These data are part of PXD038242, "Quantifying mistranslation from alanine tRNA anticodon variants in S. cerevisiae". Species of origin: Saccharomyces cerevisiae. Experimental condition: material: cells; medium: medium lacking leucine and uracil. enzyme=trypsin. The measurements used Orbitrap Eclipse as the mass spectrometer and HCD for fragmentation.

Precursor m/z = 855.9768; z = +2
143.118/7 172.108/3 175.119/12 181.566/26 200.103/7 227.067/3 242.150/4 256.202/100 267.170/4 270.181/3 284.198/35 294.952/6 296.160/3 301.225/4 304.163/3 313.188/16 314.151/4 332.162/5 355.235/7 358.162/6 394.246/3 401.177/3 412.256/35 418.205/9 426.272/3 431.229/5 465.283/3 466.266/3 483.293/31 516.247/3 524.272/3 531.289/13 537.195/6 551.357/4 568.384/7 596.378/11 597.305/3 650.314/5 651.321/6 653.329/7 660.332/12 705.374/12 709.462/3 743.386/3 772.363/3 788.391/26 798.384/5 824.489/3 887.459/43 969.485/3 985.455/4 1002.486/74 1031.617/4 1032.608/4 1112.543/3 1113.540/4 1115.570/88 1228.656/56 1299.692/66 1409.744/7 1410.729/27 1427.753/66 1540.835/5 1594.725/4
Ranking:
* K[+42.0106]IQALLDVQELNER (99%)
Modifications: acetylation on K1 | Chemical formula: C74H127N21O25 | Theoretical neutral mass: 1709.9312 Da | Mass error: +4.6 ppm | Explained intensity: 85% | Bond coverage: 13 of 13 | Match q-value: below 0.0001 | Protein: Ribosome quality control complex subunit 2 (RQC2, Q12532) | Organism: Saccharomyces cerevisiae | Stretches of unproven order: none
Ion assignments:
| m/z | ion |
|---|---|
| 143.118 | a1+ |
| 172.108 | int. QA-CO |
| 175.119 | y1+ |
| 200.103 | int. QA |
| 242.150 | int. IQ |
| 256.202 | a2+ |
| 267.170 | b2-NH3+ |
| 284.198 | b2+ |
| 304.163 | y2+ |
| 313.188 | int. IQA |
| 394.246 | b3-H2O+ |
| 401.177 | y3-NH3+ |
| 412.256 | b3+ |
| 418.205 | y3+ |
| 426.272 | int. IQAL |
| 465.283 | b4-H2O+ |
| 466.266 | b4-NH3+ |
| 483.293 | b4+ |
| 531.289 | y4+ |
| 568.384 | a5+ |
| 596.378 | b5+ |
| 660.332 | y5+ |
| 705.374 | y12-H2O++ |
| 709.462 | b6+ |
| 788.391 | y6+ |
| 824.489 | b7+ |
| 887.459 | y7+ |
| 985.455 | y8-NH3+ |
| 1002.486 | y8+ |
| 1115.570 | y9+ |
| 1228.656 | y10+ |
| 1299.692 | y11+ |
| 1409.744 | y12-H2O+ |
| 1410.729 | y12-NH3+ |
| 1427.753 | y12+ |
| 1540.835 | y13+ |